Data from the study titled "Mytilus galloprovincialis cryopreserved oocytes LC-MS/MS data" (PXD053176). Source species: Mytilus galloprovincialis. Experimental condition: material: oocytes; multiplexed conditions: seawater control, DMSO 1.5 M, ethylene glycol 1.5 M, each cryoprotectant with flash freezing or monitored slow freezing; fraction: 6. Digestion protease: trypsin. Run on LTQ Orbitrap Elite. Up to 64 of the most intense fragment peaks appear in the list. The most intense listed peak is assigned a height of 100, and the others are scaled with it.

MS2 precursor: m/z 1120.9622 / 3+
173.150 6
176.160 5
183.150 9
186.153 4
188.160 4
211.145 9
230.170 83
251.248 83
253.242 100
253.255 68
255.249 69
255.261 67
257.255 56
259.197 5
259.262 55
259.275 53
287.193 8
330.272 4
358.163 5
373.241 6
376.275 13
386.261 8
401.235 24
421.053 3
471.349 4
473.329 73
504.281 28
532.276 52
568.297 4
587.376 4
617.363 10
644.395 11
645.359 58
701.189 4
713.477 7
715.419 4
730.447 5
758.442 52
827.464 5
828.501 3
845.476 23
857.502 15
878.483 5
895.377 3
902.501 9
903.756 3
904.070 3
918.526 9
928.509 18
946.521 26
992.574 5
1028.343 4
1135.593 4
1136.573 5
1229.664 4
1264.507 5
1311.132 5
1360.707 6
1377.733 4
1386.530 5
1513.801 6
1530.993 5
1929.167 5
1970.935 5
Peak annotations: {"intact tag": 230.170, "y2": 473.329, "b4": 645.359, "b3": 532.276, "b5": 758.442, "a3": 504.281, "b7": 946.521, "b2": 401.235, "b6": 845.476, "b7-18": 928.509, "y6": 857.502, "y1": 376.275, "y4": 644.395, "a4": 617.363, "a7": 918.526, "b1": 287.193, "int. IK[+229.1629]IE": 713.477, "a2": 373.241, "y10-17": 1360.707, "b12": 1513.801, "a5": 730.447, "b14(2+)": 992.574, "a1": 259.197, "b6-18": 827.464, "int. LED": 358.163, "y3": 587.376, "y8": 1135.593, "y8(2+)": 568.297, "y10": 1377.733, "int. EDIK[+229.1629]": 715.419}
Shortlist:
1) [+229.1629]-GNMLLSTPILEDIK[+229.1629]IEYDVNGNPK[+229.1629] (0.99)
Modified residues: a TMT 6/10/11-plex tag on the N-terminus, a TMT 6/10/11-plex tag on K14 and a TMT 6/10/11-plex tag on K24
Chemical formula: C142[13C]12H253N32[15N]3O45S
Calculated mass: 3359.8619 Da
Precursor error: +0.8 ppm
Backbone bonds with an ion: 15 of 23
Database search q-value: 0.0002
From protein: VWFD domain-containing protein (MGAL_10B092382A, A0A8B6HNF8)
Taxon: Mytilus galloprovincialis
Stretches of unproven order: P8-D12, I13-K14, I15-E16, Y17-D18, V19-N20